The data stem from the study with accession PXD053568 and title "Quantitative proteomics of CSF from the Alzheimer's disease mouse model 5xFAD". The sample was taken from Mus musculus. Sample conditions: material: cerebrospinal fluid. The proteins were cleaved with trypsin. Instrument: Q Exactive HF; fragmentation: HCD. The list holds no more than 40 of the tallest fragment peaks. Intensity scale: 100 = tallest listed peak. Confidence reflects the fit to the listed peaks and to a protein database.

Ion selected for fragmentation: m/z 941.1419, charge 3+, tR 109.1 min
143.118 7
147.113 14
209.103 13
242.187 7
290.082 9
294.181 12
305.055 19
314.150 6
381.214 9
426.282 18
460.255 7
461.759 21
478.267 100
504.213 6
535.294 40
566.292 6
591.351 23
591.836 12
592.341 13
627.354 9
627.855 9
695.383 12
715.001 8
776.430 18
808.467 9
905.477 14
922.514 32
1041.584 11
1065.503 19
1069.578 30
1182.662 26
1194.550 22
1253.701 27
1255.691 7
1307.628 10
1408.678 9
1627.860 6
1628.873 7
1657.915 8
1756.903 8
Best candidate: (+57.02)-LVRPGDINFLAC(+57.02)TLEC(+57.02)EGQLPSFK (prob. 70%) or none of these (prob. 30%)
Precursor neutral mass: 2820.404 Da
Explained peaks:
  143.118 a1
  147.113 y1
  242.187 a2
  290.082 int EC(+57.02)
  294.181 y2
  381.214 y3
  426.282 b3
  460.255 y4-H2O
  461.759 b8²⁺
  478.267 y4
  504.213 int C(+57.02)TLE
  535.294 b9²⁺
  591.351 y5
  591.836 b10²⁺
  592.341 b10²⁺ 13C
  627.354 b11²⁺
  627.855 b11²⁺ 13C
  695.383 b6
  776.430 y7
  808.467 b7
  905.477 y8
  922.514 b8
  1041.584 a9
  1065.503 y9
  1069.578 b9
  1182.662 b10
  1194.550 y10
  1253.701 b11
  1307.628 y11
  1408.678 y12
  1627.860 b14
  1628.873 b14 13C
  1756.903 b15